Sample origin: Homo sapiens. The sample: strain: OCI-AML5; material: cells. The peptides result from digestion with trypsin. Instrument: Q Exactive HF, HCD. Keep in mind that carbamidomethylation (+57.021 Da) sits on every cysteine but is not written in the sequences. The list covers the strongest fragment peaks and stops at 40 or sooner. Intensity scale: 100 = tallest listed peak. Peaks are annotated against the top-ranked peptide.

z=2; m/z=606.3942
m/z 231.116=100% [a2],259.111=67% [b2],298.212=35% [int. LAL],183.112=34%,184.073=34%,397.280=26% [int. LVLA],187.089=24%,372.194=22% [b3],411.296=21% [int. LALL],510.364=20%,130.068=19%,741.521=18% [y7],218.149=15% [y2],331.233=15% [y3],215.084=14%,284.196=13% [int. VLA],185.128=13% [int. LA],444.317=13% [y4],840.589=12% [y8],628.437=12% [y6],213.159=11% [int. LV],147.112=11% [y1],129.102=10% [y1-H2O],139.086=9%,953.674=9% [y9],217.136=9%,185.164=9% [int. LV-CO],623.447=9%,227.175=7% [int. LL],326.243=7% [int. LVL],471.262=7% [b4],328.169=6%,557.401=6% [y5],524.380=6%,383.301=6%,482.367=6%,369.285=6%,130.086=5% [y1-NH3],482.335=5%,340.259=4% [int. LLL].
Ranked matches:
* [Delta:H(2)C(2)]-TMLVLALLLAK (prob. 0.85)
Share of listed intensity explained: 69%
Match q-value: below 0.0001
Source protein: BH3-interacting domain death agonist (BID, P55957)
Position in protein: 147-157
Species: Homo sapiens
Residues whose order the peaks leave open: T1-M2